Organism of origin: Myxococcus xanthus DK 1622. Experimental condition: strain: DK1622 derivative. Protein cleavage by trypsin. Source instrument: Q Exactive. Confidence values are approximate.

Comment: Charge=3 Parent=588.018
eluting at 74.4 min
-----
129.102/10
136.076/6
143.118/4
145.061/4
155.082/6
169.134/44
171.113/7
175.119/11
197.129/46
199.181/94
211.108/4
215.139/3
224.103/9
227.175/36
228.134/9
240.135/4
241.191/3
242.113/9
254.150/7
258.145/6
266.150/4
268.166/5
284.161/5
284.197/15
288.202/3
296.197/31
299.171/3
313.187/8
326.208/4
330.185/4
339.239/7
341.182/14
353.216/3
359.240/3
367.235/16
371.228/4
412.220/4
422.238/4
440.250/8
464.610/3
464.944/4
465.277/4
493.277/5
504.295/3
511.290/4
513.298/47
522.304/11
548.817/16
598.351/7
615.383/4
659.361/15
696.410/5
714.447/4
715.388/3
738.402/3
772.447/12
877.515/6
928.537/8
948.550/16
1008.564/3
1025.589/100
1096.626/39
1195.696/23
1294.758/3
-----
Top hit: IIGSPVVAPGVIHYALR (secure, 99%)
Mods: none; Formula: C83H136N22O20; Intensity explained: 85%; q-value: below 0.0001; From protein: Peptidase M14 domain-containing protein (MXAN_5214, Q1D1V7); Residues: 239-255; Measured neutral mass: 1761.032 Da
Matched peaks: {"1025.589": "y9", "199.181": "a2", "513.298": "y9^2", "197.129": "internal PV", "169.134": "internal PV-CO", "1096.626": "y10", "227.175": "b2", "296.197": "internal PVV", "1195.696": "y11", "548.817": "y10^2", "367.235": "internal PVVA", "659.361": "y5", "284.197": "b3", "341.182": "internal GSPV", "772.447": "y6", "175.119": "y1", "522.304": "y4", "224.103": "internal GSP-H2O", "242.113": "internal GSP", "928.537": "y8", "171.113": "internal IG", "254.150": "internal PGV", "598.351": "y11^2", "136.076": "immonium Y", "155.082": "internal PG", "258.145": "internal IGS", "268.166": "internal VAP", "284.161": "internal SPV", "696.410": "y13^2", "145.061": "internal GS", "266.150": "internal SPV-H2O", "371.228": "b4", "143.118": "internal IG-CO", "240.135": "internal IGS-H2O", "330.185": "y5^2", "1008.564": "y9-NH3", "1294.758": "y12", "359.240": "y3", "353.216": "b4-H2O", "288.202": "y2", "504.295": "y4-H2O"}
Probable co-eluting peptide: VQAYVLDVLR, charge 2, m/z 588.34; its peaks: b2 228.134, b3 299.171, y5 615.383, y6 714.447, y7 877.515, y8 948.550